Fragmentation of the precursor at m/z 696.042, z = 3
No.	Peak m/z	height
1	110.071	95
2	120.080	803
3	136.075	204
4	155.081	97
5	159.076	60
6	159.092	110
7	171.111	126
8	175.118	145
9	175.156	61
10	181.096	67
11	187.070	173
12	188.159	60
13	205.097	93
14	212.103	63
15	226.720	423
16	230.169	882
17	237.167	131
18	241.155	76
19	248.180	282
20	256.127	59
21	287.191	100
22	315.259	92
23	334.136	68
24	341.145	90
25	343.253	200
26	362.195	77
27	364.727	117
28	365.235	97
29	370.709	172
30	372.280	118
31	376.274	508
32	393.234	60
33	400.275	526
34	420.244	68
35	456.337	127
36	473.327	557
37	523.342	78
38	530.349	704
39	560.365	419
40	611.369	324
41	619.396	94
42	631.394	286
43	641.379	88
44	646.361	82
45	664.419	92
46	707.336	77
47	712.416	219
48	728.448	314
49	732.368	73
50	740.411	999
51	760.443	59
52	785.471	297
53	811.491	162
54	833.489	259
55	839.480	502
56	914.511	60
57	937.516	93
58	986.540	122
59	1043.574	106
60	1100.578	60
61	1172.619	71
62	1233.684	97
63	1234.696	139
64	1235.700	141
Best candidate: [TMT6plex]-GLPNEVFGEEGPTGPK[TMT6plex] (very high, 99%)
PTMs: a TMT 6/10/11-plex tag on the N-terminus and a TMT 6/10/11-plex tag on K16
What each peak is:
740.411 b5
230.169 whole tag
120.080 immonium F
530.349 y3
473.327 y2
400.275 b2
376.274 y1
839.480 b6
611.369 b4
728.448 y5
785.471 y6
631.394 y4
712.416 a5
187.070 int(GE)
811.491 a6
237.167 y2++
986.540 b7
372.280 a2
364.727 y5++
1043.574 b8
287.191 b1
155.081 int(GP)
365.235 y5++ isotope
205.097 int(FG)
341.145 int(PNE)
1172.619 b9
334.136 int(FGE)
212.103 int(PN)
393.234 y6++
159.076 int(TG)
914.511 y7
1100.578 y9
256.127 int(GPT)
Probably mixed in: [TMT6plex]-LIYVDPSK[TMT6plex]/2 at m/z 696.93, with b2 456.337, y3 560.365, b3 619.396, b5 833.489, y6 937.516

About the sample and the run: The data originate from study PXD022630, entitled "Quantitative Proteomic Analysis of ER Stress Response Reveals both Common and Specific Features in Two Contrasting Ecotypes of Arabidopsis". Taxonomy: Arabidopsis thaliana. Recorded for this sample: material: whole seedlings. Protein digestion was performed with trypsin. Spectra were recorded on Q Exactive using HCD fragmentation.